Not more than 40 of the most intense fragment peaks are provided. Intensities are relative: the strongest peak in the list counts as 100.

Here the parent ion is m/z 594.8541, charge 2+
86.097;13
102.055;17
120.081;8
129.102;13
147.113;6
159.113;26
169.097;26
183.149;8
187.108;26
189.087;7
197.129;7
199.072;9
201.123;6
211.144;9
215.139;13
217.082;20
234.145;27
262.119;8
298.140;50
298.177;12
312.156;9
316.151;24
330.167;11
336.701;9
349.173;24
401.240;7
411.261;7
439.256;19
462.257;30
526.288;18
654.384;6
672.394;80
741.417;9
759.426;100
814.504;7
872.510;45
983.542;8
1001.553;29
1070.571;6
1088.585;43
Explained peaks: none made
First choice: none found
Observed mass: 1187.694 Da

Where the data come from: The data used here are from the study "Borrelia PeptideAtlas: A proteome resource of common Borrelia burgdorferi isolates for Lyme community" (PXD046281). The sample analysed here came from Borreliella burgdorferi. Conditions of this sample: run type: fraction series; strain: B31-5A4; extract: total proteome, high pH reversed-phase fractionation; fraction: fraction 11.